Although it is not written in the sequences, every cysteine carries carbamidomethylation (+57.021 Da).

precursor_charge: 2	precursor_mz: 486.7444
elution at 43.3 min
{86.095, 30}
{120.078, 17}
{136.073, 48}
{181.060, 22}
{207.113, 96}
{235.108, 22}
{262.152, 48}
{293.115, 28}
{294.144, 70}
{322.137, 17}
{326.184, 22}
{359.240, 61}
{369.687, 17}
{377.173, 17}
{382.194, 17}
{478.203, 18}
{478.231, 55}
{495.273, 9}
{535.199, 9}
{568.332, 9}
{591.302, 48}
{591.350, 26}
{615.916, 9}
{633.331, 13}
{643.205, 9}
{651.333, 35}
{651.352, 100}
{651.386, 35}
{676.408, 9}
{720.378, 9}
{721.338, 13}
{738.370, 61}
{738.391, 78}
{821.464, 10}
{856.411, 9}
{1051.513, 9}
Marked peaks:
y2: 262.152
y3: 377.173
y4: 478.231
y5: 591.302
y6: 738.370
y6^2: 369.687
b2: 235.108
b4: 495.273
y6-H2O: 720.378
y6-NH3: 721.338
a2: 207.113
imm(L/I): 86.095
imm(F): 120.078
Ranking: {"SFFITDSR": 0.99}
Mods: none | Chemical formula: C44H65N11O14 | Theoretical neutral mass: 971.4712 Da | Precursor mass error: +3.1 ppm | Precursor neutral mass: 971.474 Da

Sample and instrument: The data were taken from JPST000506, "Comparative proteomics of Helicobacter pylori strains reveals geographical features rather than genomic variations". The sample: organism: Helicobacter pylori. The digesting enzyme was trypsin.